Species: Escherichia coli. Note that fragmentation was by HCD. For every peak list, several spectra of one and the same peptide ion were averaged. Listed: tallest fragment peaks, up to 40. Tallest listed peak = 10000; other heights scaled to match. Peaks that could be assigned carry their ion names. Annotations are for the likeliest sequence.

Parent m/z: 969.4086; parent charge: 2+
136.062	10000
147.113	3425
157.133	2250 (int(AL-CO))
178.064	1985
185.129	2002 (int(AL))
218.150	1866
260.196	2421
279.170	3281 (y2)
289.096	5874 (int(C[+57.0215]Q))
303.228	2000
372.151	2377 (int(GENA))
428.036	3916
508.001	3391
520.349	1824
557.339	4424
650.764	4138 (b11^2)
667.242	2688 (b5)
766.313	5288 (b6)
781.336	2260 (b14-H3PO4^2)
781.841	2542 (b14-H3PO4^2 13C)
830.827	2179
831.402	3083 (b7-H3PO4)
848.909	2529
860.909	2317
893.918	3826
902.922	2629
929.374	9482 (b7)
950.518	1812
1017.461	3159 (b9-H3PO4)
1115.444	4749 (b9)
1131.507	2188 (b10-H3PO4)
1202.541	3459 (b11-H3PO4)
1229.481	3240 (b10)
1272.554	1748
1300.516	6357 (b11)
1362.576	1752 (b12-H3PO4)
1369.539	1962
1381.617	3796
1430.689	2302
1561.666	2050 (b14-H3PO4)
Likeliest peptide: AEET[+79.9663]RVYGENAC[+57.0215]QALF
Match confidence: confident
Modifications: phosphorylation on T4 and carbamidomethylation on C12; Chemical formula: C79H121N22O31PS; Cleavages seen: 7 of 15; Protein: Uncharacterized tRNA/rRNA methyltransferase YfiF (yfiF, P0AGJ5); Location: 105-120; Order not shown by the fragments: A1-R5, G8-E9, C12-A14, L15-F16